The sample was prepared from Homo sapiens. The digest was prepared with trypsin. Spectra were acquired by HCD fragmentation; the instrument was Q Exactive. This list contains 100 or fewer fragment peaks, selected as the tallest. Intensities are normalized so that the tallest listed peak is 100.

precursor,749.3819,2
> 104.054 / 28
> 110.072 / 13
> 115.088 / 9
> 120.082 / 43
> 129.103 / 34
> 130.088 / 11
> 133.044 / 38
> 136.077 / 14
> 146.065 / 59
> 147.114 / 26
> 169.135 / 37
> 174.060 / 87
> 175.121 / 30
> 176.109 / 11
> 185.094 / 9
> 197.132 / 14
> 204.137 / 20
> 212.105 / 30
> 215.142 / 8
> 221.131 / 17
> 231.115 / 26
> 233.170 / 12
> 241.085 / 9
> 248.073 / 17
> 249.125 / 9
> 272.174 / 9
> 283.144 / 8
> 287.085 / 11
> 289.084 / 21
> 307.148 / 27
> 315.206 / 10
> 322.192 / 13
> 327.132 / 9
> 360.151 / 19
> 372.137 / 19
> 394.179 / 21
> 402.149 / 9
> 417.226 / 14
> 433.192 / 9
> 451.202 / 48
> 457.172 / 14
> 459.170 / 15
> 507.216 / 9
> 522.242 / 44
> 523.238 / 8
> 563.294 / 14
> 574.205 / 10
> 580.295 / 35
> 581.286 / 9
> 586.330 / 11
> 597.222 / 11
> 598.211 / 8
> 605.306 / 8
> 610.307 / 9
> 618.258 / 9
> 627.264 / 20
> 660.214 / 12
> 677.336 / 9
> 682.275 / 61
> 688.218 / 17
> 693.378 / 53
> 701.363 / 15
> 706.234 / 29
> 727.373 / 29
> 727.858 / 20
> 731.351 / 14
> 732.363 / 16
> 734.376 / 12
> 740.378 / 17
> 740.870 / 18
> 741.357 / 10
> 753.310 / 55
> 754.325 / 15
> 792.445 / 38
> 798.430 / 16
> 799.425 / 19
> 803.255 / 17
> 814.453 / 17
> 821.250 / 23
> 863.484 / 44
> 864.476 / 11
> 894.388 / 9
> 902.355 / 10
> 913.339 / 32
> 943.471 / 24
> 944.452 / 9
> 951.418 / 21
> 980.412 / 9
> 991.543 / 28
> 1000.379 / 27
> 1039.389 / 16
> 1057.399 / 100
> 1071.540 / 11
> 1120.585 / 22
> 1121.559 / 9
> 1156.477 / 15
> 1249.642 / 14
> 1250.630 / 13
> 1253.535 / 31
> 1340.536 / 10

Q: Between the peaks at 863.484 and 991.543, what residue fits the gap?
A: A difference of 128.059 is observed; it matches glutamine (Q), residue mass 128.059.

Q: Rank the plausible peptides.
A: FTEEQAVLYNQR
Confidence in the match: confident

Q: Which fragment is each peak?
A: y1 = 175.121; y3 = 417.226; y4 = 580.295; y5 = 693.378; y6 = 792.445; y7 = 863.484; y8 = 991.543; y9 = 1120.585; y10 = 1249.642; b2 = 249.125; b4 = 507.216; b2-H2O = 231.115; a2 = 221.131; precursor-H2O^2+ = 740.378; precursor-NH3^2+ = 740.870; immonium F = 120.082; immonium Y = 136.077

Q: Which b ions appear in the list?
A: b2 and b4.